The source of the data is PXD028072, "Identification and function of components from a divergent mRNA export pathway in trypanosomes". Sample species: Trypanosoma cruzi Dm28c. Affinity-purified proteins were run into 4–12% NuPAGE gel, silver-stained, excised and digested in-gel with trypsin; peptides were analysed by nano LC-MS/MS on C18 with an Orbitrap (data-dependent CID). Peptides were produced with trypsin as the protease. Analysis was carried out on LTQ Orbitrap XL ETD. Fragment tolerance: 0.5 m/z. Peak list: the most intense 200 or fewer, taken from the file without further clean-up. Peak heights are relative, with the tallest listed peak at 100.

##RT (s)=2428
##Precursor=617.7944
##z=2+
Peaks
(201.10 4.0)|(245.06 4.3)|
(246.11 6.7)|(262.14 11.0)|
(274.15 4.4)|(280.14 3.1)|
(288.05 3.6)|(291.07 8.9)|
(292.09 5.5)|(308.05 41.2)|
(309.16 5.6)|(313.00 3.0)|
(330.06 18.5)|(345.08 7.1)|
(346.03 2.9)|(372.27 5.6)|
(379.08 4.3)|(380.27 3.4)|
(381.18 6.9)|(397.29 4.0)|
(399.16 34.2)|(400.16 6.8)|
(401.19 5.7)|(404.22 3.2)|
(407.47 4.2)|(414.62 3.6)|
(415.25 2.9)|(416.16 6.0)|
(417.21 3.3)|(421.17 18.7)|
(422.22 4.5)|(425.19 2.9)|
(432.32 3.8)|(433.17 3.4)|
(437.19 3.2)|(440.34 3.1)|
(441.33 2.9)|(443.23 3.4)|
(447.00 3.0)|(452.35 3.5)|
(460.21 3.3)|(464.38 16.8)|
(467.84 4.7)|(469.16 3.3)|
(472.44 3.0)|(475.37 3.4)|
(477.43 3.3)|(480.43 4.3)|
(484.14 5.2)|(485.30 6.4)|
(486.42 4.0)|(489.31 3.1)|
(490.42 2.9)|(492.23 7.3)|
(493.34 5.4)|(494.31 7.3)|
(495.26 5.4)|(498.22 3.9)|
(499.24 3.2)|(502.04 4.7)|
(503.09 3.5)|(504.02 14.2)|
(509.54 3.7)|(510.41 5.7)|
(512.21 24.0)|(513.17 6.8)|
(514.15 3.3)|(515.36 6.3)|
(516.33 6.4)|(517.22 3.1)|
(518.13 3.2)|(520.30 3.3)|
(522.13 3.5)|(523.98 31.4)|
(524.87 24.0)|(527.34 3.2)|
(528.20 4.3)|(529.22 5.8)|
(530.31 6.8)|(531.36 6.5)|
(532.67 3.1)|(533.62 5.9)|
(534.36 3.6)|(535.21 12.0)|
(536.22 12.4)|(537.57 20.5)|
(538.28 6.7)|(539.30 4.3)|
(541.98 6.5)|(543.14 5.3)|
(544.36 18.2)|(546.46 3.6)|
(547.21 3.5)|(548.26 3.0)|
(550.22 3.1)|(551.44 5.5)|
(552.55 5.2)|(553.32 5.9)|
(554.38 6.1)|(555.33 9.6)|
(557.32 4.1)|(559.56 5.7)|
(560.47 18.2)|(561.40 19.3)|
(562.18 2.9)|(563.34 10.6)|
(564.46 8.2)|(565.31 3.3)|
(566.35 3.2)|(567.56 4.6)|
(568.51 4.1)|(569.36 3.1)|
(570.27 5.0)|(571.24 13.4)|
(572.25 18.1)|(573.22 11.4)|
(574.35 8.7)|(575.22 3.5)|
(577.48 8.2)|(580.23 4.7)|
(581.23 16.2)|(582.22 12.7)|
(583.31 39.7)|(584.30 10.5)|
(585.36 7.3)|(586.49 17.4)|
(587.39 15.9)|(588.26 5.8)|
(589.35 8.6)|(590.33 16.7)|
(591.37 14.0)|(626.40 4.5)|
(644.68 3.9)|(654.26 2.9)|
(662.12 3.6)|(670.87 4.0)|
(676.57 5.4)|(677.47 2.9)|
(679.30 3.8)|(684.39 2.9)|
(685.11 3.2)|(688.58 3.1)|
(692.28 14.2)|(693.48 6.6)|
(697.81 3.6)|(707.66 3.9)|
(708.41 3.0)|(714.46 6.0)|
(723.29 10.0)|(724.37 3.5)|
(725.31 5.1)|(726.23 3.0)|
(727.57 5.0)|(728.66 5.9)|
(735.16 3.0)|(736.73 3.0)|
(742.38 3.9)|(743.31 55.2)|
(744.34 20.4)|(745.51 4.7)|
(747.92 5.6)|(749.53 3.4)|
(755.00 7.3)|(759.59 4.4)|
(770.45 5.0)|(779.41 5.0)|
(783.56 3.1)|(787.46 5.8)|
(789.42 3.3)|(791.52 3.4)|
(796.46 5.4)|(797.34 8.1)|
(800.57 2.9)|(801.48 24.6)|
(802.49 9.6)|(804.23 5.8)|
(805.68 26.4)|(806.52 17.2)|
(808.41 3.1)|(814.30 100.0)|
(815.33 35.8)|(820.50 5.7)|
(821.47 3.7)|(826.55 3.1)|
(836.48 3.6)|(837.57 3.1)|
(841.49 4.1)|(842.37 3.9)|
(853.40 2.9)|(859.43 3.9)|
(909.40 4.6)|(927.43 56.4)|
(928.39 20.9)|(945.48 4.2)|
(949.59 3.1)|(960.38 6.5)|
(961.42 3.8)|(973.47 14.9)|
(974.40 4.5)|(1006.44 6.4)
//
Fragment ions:
m/z 262.14: y2 +SR
m/z 399.16: y3 +H
m/z 512.21: y4 +I
m/z 583.31: y5 +A
m/z 743.31: y6 +C(+57.02)
m/z 814.30: y7 +A
m/z 927.43: y8 +I
m/z 464.38: y8++
m/z 544.36: y9++ +C(+57.02)
m/z 308.05: b2 +FC(+57.02)
m/z 421.17: b3 +I
m/z 492.23: b4 +A
m/z 723.29: b6 +C(+57.02)A
m/z 973.47: b8 +IH
m/z 797.34: y7-NH3
m/z 400.16: y3 isotope
m/z 422.22: b3 isotope
m/z 513.17: y4 isotope
m/z 584.30: y5 isotope
m/z 724.37: b6 isotope
m/z 744.34: y6 isotope
m/z 815.33: y7 isotope
m/z 928.39: y8 isotope
m/z 974.40: b8 isotope
Sequences that fit: {"FC(+57.02)IAC(+57.02)AIHSR": "firm, 99%"}
Molecular formula: C52H83N17O14S2
Calculated mass: 1233.5747 Da
Precursor mass error: -0.4 ppm
Explained intensity: 34%
Backbone bonds with an ion: 8 of 9
From protein: 40S ribosomal protein S26 (TCDM_14426, V5BQE2)
Organism: Trypanosoma cruzi
Order not fixed by the main ion series: S9-R10